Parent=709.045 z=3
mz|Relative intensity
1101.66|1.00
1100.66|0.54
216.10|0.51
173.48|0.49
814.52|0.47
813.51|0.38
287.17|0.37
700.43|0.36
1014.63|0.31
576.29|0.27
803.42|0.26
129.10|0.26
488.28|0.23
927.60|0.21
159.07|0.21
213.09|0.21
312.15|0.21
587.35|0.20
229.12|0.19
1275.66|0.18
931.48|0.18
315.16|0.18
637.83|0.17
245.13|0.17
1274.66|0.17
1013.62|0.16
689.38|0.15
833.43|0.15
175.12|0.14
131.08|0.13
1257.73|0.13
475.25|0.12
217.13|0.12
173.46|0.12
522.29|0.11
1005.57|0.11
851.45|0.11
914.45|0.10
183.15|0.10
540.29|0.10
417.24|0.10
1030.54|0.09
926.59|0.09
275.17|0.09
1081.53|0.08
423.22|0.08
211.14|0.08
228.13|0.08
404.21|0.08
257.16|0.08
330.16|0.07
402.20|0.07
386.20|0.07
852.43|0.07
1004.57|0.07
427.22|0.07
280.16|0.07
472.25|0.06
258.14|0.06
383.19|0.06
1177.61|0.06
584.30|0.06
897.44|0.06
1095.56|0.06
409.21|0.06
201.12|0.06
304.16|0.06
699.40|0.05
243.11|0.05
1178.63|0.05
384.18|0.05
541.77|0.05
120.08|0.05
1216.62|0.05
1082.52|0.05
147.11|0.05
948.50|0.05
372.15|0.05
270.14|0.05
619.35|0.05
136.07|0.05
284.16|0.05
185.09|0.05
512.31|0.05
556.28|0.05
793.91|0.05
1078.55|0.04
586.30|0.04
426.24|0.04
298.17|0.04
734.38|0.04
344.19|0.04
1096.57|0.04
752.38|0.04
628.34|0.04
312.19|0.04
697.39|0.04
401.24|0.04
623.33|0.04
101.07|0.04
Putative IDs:
  LDTPLPDVPFVQNLTAEQK (99%)
Modified residues: none; Formula: C96H153N23O31; Theoretical neutral mass: 2124.1103 Da; Share of listed intensity explained: 32%; From protein: Cytochrome c oxidase subunit 4 (H4Q32_020057, A0ABQ8LGK2); Taxon: Labeo rohita; Measured neutral mass: 2124.113 Da
Peak identities: y_5 = 576.29, y_7 = 803.42, y_1-H2O = 129.10, b_3-H2O = 312.15, b_2 = 229.12, y_11 M+1 = 1275.66, y_8 = 931.48, y_11++ = 637.83, y_11 = 1274.66, y_6 = 689.38, b_8-H2O = 833.43, y_4 = 475.25, b_5-H2O = 522.29, b_8 = 851.45, y_8-NH3 = 914.45, b_5 = 540.29, y_9 = 1030.54, y_2 = 275.17, internal PLPD = 423.22, y_3 = 404.21, y_2-H2O = 257.16, b_3 = 330.16, y_3-H2O = 386.20, b_4 = 427.22, internal PFVQ = 472.25, y_2-NH3 = 258.14, y_10 = 1177.61, b_10 = 1095.56, b_4-H2O = 409.21, a_2 = 201.12, immonium F = 120.08, y_1 = 147.11, b_9 = 948.50, b_6-H2O = 619.35, a_5 = 512.31, internal PFVQN = 586.30, b_7-H2O = 734.38, internal VPF = 344.19, b_7 = 752.38, internal TPL = 312.19, immonium Q = 101.07
Likely co-fragmented peptide: SAGVSSLILVALER, 2+, precursor 707.92. Ions: b_2 = 159.07, y_1 = 175.12, b_3 = 216.10, y_2 = 304.16, b_4 = 315.16, b_5 = 402.20, y_3 = 417.24, y_4 = 488.28, y_5 = 587.35, y_6 = 700.43, y_7 = 813.51, y_8 = 926.59, y_9 = 1013.62, y_10 = 1100.66

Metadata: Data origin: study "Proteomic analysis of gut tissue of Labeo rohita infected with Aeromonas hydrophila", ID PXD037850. The sample is from Labeo rohita. Conditions of this sample: material: intestine tissue; treatment: vehicle (PBS injection); time: 48 hours post infection. The digestion used trypsin. Fragment spectra were generated by HCD and measured on Orbitrap Fusion.